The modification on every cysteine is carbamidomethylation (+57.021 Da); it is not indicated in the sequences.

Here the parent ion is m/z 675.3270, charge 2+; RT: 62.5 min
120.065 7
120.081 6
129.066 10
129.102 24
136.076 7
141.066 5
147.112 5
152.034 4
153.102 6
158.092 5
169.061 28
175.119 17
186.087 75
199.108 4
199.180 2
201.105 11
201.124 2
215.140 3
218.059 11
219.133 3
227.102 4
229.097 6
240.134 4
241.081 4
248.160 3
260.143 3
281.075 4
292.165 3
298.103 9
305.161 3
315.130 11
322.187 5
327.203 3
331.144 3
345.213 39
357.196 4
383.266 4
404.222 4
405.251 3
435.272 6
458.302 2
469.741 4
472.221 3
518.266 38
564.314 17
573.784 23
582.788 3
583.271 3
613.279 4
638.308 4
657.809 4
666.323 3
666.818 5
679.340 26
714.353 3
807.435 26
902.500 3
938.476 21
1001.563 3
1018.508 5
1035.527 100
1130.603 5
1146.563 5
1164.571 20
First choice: GQEPMKDEIFR (prob. 0.99)
Chemical formula: C58H92N16O19S
Calculated mass: 1348.6445 Da
Error: -3.8 ppm
Bonds covered: 9 of 10
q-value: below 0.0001
Species: Fervidobacterium pennivorans
Precursor neutral mass: 1348.639 Da
Residues the ladder does not order: G1-Q2
Peak annotations: 120.08 (imm(F)); 158.09 (a2); 169.06 (b2-NH3); 175.12 (y1); 186.09 (b2); 199.11 (EP-CO internal); 227.10 (EP internal); 260.14 (MK internal); 298.10 (b3-NH3); 305.16 (y2-NH3); 315.13 (b3); 322.19 (y2); 357.20 (PMK internal); 404.22 (y6++); 435.27 (y3); 469.74 (y7++); 472.22 (PMKD internal); 518.27 (y8++); 564.31 (y4); 573.78 (y9-H2O++); 582.79 (y9++); 638.31 (y10-NH3++); 666.32 (p-H2O++); 666.82 (p-NH3++); 679.34 (y5); 714.35 (PMKDEI internal); 807.44 (y6); 938.48 (y7); 1018.51 (y8-NH3); 1035.53 (y8); 1146.56 (y9-H2O); 1164.57 (y9)

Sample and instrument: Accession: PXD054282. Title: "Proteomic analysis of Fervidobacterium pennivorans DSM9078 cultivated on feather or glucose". The sample was sourced from Fervidobacterium pennivorans DSM 9078. Conditions of this sample: strain: DSM 9078; genome: CP003260. The protein sample was treated with trypsin for digestion. The measurements were made on Orbitrap Exploris 480.